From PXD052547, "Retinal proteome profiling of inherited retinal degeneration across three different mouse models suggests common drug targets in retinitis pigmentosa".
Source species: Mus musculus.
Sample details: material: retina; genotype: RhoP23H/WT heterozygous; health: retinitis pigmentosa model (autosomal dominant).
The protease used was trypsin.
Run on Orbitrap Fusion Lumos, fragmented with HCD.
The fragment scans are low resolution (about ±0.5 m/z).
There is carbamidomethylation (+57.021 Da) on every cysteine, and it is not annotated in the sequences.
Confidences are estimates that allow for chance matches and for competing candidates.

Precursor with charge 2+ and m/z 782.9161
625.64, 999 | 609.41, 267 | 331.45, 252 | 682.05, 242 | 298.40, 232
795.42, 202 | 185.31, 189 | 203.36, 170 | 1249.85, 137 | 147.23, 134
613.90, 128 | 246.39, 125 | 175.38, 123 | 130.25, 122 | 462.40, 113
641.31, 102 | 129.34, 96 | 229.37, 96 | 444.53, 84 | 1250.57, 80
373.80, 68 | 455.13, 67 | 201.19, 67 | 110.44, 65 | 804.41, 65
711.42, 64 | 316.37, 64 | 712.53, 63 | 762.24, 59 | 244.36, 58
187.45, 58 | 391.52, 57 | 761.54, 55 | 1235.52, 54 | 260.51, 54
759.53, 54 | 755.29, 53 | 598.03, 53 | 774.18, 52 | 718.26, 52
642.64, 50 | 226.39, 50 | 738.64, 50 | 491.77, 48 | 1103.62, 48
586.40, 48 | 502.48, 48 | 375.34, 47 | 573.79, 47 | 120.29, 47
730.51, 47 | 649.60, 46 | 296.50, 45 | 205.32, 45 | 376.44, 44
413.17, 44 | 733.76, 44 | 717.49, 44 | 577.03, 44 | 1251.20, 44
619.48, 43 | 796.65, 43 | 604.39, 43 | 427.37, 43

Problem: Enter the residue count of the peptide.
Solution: Residues: 13.

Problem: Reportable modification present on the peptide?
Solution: No, none to report.

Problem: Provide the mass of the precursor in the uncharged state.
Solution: 1563.818 Da, found by subtracting 1.00728 from the m/z and multiplying the difference by 2.

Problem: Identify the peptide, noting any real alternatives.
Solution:
1. TTLPMFDKEELLK, 99%

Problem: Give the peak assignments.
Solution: 147.23 is y1, 260.51 is y2, 502.48 is y4, 759.53 is y6, 577.03 is y9++, 1249.85 is y10, 625.64 is y10++, 682.05 is y11++, 203.36 is b2, 316.37 is b3, 129.34 is y1-H2O, 130.25 is y1-NH3, 185.31 is b2-H2O, 298.40 is b3-H2O, 175.38 is a2, 774.18 is p-H2O++, 120.29 is immonium F